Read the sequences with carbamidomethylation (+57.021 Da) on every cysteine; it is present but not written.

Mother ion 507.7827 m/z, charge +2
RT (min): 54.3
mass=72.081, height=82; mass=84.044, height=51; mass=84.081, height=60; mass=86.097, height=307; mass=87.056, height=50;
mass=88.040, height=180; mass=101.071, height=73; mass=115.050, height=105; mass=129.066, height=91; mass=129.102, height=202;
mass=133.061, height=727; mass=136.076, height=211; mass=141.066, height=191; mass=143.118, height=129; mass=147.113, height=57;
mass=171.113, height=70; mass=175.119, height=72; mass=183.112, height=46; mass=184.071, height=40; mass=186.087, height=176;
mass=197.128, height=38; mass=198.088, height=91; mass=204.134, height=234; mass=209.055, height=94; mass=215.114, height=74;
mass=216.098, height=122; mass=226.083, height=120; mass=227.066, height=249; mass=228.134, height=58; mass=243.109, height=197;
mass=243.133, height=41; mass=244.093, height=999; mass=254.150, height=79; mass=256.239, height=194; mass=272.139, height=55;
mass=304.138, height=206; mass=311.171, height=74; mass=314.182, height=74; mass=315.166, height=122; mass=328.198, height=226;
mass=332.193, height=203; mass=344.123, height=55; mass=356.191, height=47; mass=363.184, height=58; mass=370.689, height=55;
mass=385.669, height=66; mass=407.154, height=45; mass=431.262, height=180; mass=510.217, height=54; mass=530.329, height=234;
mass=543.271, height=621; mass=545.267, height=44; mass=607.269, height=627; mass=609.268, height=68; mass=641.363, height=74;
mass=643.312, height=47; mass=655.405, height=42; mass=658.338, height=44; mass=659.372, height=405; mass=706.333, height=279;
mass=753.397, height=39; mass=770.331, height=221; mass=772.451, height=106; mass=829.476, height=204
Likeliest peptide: GGAGLEVVQGK
Probability: 0.99
Elemental formula: C43H75N13O15; Explained intensity: 35%; Bonds covered: 9 of 10; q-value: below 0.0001; Measured neutral mass: 1013.551 Da
Fragment annotation:
| m/z | ion |
|---|---|
| 659.372 | y6 |
| 86.097 | Imm-L/I |
| 204.134 | y2 |
| 530.329 | y5 |
| 328.198 | a5 |
| 829.476 | y8 |
| 332.193 | y3 |
| 129.102 | y1-H2O |
| 243.109 | b4 |
| 431.262 | y4 |
| 186.087 | b3 |
| 315.166 | y3-NH3 |
| 772.451 | y7 |
| 115.050 | b2 |
| 72.081 | Imm-V |
| 215.114 | a4 |
| 314.182 | y3-H2O |
| 641.363 | y6-H2O |
| 101.071 | Imm-Q |
| 84.081 | Imm-K-NH3 |
| 147.113 | y1 |
| 84.044 | Imm-E-H2O |
| 87.056 | a2 |
| 356.191 | b5 |
Apparently also in the isolation window: DQYPM[+15.9949]MGR [z=2] - y1 175.119, b2 244.093, y3 363.184, b3 407.154, y4 510.217, y5 607.269, y6 770.331

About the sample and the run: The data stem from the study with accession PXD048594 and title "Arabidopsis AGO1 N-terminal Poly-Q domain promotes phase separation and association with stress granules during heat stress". The sample was taken from Arabidopsis thaliana. GFP-AGO1 was immunoprecipitated from Arabidopsis seedlings after 1 h heat stress at 37°C and its interacting proteins were identified by mass spectrometry. Enrichment was measured against Col-0 and GFP-only control IPs. The sample: material: seedlings, GFP immunoprecipitate. The proteins underwent trypsin digestion. Data were collected on Q Exactive Plus.